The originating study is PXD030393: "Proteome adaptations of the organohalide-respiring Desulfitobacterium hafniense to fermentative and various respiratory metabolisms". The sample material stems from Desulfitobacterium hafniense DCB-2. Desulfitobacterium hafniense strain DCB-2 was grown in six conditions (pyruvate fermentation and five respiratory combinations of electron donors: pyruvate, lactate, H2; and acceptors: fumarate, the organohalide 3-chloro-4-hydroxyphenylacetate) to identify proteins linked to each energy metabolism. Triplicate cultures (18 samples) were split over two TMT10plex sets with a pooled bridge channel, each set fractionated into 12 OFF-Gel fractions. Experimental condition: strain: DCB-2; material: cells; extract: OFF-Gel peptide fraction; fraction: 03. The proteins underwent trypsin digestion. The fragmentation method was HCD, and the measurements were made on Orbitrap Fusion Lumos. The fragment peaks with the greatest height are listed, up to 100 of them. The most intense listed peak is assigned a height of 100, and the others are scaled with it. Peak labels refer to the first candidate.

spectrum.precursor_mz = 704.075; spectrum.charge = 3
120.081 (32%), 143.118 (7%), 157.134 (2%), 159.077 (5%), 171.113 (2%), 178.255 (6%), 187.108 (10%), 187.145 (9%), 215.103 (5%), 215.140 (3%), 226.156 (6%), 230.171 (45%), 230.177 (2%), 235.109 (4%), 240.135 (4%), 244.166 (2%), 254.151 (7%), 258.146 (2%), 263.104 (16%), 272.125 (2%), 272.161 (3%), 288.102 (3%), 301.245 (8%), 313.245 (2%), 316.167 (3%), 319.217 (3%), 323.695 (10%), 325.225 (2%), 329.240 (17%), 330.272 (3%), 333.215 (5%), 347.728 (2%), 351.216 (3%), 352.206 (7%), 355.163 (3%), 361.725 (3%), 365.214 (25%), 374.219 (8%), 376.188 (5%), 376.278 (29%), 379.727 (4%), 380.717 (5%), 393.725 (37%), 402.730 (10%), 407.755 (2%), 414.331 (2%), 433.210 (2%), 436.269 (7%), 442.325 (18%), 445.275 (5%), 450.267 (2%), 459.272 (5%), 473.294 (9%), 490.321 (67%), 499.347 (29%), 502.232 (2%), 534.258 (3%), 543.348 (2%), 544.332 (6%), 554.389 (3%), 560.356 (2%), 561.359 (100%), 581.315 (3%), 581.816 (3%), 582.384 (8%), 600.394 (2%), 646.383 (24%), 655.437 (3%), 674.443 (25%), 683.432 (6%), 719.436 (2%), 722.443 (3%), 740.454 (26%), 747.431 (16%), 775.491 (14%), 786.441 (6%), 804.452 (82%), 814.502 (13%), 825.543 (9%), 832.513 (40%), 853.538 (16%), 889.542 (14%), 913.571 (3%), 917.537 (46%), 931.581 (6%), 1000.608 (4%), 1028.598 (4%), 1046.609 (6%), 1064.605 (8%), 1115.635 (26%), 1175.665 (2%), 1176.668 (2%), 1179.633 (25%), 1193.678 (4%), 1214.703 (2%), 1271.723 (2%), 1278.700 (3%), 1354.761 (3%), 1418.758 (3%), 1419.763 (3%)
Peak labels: 376.278 = y1 +K(tmt), 490.321 = y2 +N, 561.359 = y3 +A, 674.443 = y4 +L, 775.491 = y5 +T, 832.513 = y6 +G, 931.581 = y7 +V, 1046.609 = y8 +D, 1193.678 = y9 +F, 329.240 = b1 +(tmt)-V, 442.325 = b2 +L, 499.347 = b3 +G, 646.383 = b4 +M(ox), 747.431 = b5 +T, 804.452 = b6 +G, 917.537 = b7 +I, 1064.605 = b8 +F, 1179.633 = b9 +D, 1278.700 = b10 +V, 473.294 = y2-NH3, 543.348 = y3-H2O, 544.332 = y3-NH3, 814.502 = y6-H2O, 407.755 = y6-H2O++, 913.571 = y7-H2O, 1028.598 = y8-H2O, 1175.665 = y9-H2O, 582.384 = b4-CH4SO, 683.432 = b5-CH4SO, 740.454 = b6-CH4SO, 786.441 = b6-H2O, 853.538 = b7-CH4SO, 1000.608 = b8-CH4SO, 1115.635 = b9-CH4SO, 1214.703 = b10-CH4SO, 1271.723 = b11-CH4SO, 1418.758 = b12-H2O, 301.245 = a1, 414.331 = a2, 719.436 = a5, 889.542 = a7, 143.118 = int(LG-CO), 159.077 = int(TG), 171.113 = int(LG), 187.108 = int(DV-CO), 187.145 = int(TL-CO), 215.103 = int(DV), 215.140 = int(TL), 235.109 = int(FD-CO), 240.135 = int(VGT-H2O), 254.151 = int(TGI-H2O), 258.146 = int(VGT), 263.104 = int(FD), 272.125 = int(DVG), 272.161 = int(TGI), 376.188 = int(IFD), 433.210 = int(GIFD), 120.081 = imm. F, 230.171 = cleaved tag, 1176.668 = y9-H2O isotope, 1419.763 = b12-H2O isotope
Peptide call: (tmt)-VLGM(ox)TGIFDVGTLANK(tmt)
Certainty: 0.99
Close rivals: -
Elemental formula: C89[13C]8H162N20[15N]2O27S
Calculated monoisotopic mass: 2109.1910 Da
Share of listed intensity explained: 81%
Bonds covered: 15 of 15
Protein's organism: Desulfitobacterium hafniense
Measured neutral mass: 2109.203 Da
Order not shown by the fragments: none